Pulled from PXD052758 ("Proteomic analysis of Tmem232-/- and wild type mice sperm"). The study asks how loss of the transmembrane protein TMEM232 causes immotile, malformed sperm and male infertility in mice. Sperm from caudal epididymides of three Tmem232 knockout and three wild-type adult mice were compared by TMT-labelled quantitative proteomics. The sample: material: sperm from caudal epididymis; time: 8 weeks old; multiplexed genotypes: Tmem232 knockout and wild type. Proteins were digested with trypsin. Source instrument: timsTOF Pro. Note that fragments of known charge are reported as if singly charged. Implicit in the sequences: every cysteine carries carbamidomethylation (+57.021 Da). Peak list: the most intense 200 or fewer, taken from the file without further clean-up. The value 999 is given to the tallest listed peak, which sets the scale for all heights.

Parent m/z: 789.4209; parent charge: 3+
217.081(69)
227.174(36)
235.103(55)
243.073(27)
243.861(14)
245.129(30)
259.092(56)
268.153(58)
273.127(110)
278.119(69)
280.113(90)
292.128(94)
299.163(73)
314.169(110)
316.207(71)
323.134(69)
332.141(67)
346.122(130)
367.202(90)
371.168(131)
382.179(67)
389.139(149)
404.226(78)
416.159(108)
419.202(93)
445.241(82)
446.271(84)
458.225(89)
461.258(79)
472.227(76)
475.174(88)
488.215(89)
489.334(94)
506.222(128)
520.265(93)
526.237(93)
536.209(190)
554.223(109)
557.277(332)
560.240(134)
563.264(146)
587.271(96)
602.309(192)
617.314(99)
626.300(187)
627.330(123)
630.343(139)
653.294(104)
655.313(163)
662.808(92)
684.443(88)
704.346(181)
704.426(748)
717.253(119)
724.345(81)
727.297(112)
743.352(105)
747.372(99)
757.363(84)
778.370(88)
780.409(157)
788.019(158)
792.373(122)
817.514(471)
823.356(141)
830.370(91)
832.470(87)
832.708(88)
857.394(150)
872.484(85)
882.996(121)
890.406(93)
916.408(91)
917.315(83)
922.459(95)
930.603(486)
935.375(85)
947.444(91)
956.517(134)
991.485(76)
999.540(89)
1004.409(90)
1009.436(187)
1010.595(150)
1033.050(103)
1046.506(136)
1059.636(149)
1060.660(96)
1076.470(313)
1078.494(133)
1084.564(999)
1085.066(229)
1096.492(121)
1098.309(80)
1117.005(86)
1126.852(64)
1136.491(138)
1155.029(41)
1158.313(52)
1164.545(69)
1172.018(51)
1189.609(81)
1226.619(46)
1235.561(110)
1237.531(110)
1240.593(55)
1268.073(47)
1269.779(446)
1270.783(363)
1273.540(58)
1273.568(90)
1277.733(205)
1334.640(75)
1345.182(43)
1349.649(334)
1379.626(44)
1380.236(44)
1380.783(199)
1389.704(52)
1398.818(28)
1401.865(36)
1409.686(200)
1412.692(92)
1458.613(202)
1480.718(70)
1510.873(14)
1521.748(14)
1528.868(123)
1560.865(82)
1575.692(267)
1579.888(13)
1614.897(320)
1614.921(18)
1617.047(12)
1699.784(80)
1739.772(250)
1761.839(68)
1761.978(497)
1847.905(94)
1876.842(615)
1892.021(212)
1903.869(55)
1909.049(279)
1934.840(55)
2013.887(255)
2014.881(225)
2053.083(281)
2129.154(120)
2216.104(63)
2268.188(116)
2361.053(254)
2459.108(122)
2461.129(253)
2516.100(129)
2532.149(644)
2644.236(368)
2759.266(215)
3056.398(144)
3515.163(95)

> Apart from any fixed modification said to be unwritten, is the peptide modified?
No reportable modification.

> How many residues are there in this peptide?
21 residues in total.

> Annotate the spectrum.
y4 489.334; y6 +SQ 704.426; y7 +L 817.514; y8 +L 930.603; y9 +E 1059.636; y11 +PL 1269.779; y12 +E 1398.818; y14 +SE 1614.897; y15 +F 1761.978; y16 +F 1909.049; y18 +GS 2053.083; y19++ +D 1084.564; b3 +VVD 314.169; b5 +GS 458.225; y12-H2O 1380.783; y15-H2O++ 872.484; y16-NH3 1892.021; int. GSF 292.128; int. SEE 346.122; int. SFF 382.179; int. SQKT 445.241; y19++ isotope 1085.066; y11 isotope 1270.783

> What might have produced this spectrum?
{"VVDGSFFSEEPLELLSQKTLK": "high, 99%"}

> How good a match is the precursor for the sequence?
The calculated m/z comes out at 789.4212, for an error of -0.3 ppm.